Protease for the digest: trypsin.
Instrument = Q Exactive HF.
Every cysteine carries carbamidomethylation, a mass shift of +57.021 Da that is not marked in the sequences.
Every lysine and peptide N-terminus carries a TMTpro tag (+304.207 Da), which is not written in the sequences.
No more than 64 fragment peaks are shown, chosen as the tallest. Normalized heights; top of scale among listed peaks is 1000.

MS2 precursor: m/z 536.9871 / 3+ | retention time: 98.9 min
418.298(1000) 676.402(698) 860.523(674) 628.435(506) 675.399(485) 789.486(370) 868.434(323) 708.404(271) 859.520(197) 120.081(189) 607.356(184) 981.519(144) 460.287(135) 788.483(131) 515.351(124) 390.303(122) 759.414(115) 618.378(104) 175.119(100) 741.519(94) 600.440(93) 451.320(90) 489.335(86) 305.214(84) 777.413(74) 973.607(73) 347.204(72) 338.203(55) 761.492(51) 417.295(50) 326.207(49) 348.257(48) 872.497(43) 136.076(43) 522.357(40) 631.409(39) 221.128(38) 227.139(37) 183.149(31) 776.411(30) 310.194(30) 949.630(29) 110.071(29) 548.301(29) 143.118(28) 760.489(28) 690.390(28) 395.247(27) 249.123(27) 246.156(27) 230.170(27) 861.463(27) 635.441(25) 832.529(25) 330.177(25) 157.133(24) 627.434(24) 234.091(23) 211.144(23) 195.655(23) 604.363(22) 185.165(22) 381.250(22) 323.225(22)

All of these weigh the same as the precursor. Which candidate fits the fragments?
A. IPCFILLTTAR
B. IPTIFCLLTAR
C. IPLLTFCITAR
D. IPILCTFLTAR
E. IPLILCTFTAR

D, peptide IPILCTFLTAR. The b and y ions that match come to 5 for A, 6 for B, 10 for C, 12 for D and 9 for E.

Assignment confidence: high
Peaks accounted for:
120.08 → imm. F
175.12 → y1
183.15 → internal PI-CO
211.14 → internal PI
221.13 → internal TF-CO
246.16 → y2
249.12 → internal TF
305.21 → whole tag
330.18 → y3-NH3
347.20 → y3
390.30 → a1
418.30 → b1
460.29 → y4
515.35 → b2
600.44 → a3
607.36 → y5
628.44 → b3
690.39 → y6-H2O
708.40 → y6
741.52 → b4
868.43 → y7
981.52 → y8